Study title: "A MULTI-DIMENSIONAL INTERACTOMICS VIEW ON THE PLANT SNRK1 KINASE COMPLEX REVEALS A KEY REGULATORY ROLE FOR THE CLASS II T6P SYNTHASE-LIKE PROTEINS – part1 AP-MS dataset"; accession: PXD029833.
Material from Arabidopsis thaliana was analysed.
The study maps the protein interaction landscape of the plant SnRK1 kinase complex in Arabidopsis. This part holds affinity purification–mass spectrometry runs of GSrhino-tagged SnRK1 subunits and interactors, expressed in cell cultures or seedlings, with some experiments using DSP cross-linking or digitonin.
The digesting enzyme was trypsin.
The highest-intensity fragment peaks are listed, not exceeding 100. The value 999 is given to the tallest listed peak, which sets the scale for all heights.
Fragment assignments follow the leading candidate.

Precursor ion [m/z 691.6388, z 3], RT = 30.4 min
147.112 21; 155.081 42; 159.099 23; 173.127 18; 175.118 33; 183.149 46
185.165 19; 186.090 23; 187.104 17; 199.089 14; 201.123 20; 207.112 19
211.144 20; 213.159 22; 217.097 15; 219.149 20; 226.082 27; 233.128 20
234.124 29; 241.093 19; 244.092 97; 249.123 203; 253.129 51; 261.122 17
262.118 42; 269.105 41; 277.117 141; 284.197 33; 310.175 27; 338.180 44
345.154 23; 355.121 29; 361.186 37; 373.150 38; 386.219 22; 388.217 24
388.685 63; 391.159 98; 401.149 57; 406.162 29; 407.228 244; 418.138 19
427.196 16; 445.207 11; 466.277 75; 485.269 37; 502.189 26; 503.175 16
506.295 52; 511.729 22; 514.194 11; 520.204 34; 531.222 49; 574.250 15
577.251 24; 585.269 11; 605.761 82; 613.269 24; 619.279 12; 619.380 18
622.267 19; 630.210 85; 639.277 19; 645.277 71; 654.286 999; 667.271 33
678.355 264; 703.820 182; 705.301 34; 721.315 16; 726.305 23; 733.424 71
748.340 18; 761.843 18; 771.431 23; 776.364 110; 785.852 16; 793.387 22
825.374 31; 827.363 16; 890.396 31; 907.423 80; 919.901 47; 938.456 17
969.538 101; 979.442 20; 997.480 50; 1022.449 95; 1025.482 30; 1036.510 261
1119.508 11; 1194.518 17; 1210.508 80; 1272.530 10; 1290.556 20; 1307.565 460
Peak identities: y_1+ +R (175.118); y_2+ +Y (338.180); y_3+ +K (466.277); y_5+ +PD (678.355); y_6+ +D (793.387); y_7+ +N (907.423); y_8+ +D (1022.449); y_8++ (511.729); y_9++ +M (577.251); y_10+ +G (1210.508); y_10++ (605.761); y_11+ +P (1307.565); y_11++ (654.286); y_12++ +V (703.820); b_2+ +FE (277.117); b_3+ +E (406.162); b_4+ +N (520.204); b_5+ +F (667.271); y_6-NH3+ (776.364); y_6-NH3++ (388.685); y_7-NH3+ (890.396); y_7-H2O++ (445.207); y_11-H2O++ (645.277); y_14-H2O++ (825.374); b_4-H2O+ (502.189); b_4-NH3+ (503.175); a_2+ (249.123); a_5+ (639.277); int(PG) (155.081); int(EN-H2O) (226.082); int(NF-CO) (234.124); int(EN) (244.092); int(NF) (262.118); int(NFV) (361.186); int(ENF-H2O) (373.150); int(ENF) (391.159); int(PGMD) (401.149); int(GMDN) (418.138)
Candidate: FEENFVPGMDNDPDKYR (prob. 0.99)
Molecular formula: C91H129N23O31S | Monoisotopic mass: 2071.8946 Da | Precursor error: +0.0 ppm | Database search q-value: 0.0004 | Order taken from the database: F1-E2, P13-D14